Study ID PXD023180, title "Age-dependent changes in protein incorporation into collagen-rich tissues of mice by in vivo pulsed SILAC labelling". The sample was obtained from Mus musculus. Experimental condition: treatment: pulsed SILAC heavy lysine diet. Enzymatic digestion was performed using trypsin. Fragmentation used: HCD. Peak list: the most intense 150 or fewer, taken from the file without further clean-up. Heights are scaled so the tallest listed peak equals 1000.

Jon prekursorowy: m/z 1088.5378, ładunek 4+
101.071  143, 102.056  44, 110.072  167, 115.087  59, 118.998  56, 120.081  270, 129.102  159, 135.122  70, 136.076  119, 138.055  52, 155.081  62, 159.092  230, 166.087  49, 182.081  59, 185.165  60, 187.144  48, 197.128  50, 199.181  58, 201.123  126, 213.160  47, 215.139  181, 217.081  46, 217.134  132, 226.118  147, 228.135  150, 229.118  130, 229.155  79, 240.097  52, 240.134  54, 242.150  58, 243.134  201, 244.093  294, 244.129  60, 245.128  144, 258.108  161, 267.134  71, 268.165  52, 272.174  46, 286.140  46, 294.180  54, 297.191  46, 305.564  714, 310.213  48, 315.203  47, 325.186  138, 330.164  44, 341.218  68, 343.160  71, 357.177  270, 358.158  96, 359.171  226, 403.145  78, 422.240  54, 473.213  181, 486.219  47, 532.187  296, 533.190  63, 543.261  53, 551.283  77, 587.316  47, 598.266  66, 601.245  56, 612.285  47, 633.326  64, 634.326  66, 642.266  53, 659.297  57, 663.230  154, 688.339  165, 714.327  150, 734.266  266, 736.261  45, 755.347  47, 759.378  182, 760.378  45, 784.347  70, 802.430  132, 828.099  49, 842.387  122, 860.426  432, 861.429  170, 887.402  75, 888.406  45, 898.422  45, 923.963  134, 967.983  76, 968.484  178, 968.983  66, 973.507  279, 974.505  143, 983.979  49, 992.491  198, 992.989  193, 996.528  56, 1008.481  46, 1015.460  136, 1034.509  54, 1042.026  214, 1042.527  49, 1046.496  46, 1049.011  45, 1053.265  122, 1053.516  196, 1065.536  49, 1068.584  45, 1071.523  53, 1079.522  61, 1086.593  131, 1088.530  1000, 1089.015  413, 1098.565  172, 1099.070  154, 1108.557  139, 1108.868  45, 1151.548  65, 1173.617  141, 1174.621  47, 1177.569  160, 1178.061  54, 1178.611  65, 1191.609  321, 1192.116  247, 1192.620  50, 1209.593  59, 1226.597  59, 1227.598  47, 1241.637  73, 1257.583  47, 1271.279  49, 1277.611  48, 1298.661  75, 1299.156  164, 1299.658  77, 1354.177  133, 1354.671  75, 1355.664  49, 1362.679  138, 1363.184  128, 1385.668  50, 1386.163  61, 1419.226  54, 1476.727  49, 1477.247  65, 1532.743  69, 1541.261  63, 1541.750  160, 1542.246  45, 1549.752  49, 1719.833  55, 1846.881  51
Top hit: AAPFNNWLDGAIEDLQDVWLVHSVEETQSLLTAHEQFK (0.99)
Modified residues: none; Molecular formula: C197H292N50O62; Matched intensity: 51%; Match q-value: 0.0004; Source protein: Alpha-actinin-3 (Actn3, O88990); Protein positions: 531-568; Species: Mus musculus
Ions assigned: {"101.071": "imm(Q)", "102.056": "imm(E)", "110.072": "imm(H)", "115.087": "a2+", "120.081": "imm(F)", "129.102": "y1-H2O+", "159.092": "imm(W)", "240.134": "b3+", "242.150": "int(GAI)", "244.093": "int(DGA)", "286.140": "int(LDG)", "294.180": "y2+", "343.160": "int(QDV)", "357.177": "int(DLQ)", "358.158": "int(IED)", "359.171": "int(PFN)", "422.240": "y3+", "473.213": "int(PFNN)", "486.219": "int(EDLQ)", "551.283": "y4+", "587.316": "y10++", "598.266": "b6-NH3+", "659.297": "int(PFNNW)", "688.339": "y5+", "759.378": "y6+", "760.378": "y6+ iso1", "784.347": "b7-NH3+", "860.426": "y7+", "861.429": "y7+ iso1", "923.963": "y16++", "973.507": "y8+", "974.505": "y8+ iso1", "983.979": "y17-NH3++", "992.491": "y17++", "992.989": "y17++ iso1", "1042.026": "y18++", "1042.527": "y18++ iso1", "1065.536": "y27+++", "1068.584": "y9-H2O+", "1086.593": "y9+", "1088.530": "parent++++", "1098.565": "y19++", "1099.070": "y19++ iso1", "1173.617": "y10+", "1174.621": "y10+ iso1", "1191.609": "y20++", "1192.116": "y20++ iso1", "1192.620": "y20++ iso2", "1298.661": "y22++", "1299.156": "y22++ iso1", "1299.658": "y22++ iso2", "1354.177": "y23-NH3++", "1354.671": "y23-NH3++ iso1", "1362.679": "y23++", "1363.184": "y23++ iso1", "1419.226": "y24++", "1476.727": "y25++", "1532.743": "y26-NH3++", "1541.261": "y26++", "1541.750": "y26++ iso1", "1542.246": "y26++ iso2"}